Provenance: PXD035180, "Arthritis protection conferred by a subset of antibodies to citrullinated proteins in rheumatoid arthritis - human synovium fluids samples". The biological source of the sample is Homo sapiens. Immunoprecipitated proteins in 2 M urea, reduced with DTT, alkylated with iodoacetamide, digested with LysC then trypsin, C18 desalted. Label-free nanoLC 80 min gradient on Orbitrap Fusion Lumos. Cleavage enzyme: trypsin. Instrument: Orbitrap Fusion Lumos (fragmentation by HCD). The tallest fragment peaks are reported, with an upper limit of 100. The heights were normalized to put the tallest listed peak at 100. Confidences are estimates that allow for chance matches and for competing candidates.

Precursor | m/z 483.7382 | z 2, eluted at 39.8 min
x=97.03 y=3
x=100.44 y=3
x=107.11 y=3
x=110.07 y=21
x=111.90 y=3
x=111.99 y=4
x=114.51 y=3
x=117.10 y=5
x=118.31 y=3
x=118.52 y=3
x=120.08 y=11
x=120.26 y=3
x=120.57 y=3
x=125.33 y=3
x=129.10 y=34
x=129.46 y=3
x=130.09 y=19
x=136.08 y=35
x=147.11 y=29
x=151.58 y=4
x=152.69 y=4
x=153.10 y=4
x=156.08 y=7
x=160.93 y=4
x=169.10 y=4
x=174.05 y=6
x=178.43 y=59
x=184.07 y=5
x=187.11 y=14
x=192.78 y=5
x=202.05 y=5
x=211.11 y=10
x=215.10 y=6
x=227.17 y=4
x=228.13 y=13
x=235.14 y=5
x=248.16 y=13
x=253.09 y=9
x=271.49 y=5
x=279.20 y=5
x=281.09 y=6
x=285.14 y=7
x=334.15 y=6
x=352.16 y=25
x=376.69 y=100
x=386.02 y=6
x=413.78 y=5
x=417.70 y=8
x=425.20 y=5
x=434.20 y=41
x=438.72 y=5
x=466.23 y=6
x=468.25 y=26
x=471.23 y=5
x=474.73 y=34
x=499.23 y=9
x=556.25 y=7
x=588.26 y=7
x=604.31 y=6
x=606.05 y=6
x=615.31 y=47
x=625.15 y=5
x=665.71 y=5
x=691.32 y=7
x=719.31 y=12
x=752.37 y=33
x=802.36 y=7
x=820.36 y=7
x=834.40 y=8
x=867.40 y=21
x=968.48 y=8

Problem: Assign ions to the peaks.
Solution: 147.11 [y1] | 248.16 [y2] | 468.25 [y4] | 615.31 [y5] | 752.37 [y6] | 376.69 [y6(2+)] | 867.40 [y7] | 434.20 [y7(2+)] | 215.10 [b2] | 352.16 [b3] | 499.23 [b4] | 556.25 [b5] | 719.31 [b6] | 820.36 [b7] | 129.10 [y1-18] | 130.09 [y1-17] | 425.20 [y7-18(2+)] | 334.15 [b3-18] | 802.36 [b7-18] | 187.11 [a2] | 471.23 [a4] | 691.32 [a6] | 474.73 [p-18(2+)] | 253.09 [int DH] | 285.14 [int HF] | 110.07 [imm H] | 120.08 [imm F] | 136.08 [imm Y]

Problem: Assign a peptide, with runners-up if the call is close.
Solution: VDHFGYTK
Posterior probability: 99%

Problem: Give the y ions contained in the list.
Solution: y1, y2, y4, y5, y6 and y7.

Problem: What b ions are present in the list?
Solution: b2, b3, b4, b5, b6 and b7.

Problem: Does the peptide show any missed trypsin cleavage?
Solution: Missed sites: 0.

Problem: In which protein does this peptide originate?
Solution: Apolipoprotein B-100 (APOB, P04114), residues 735 to 742.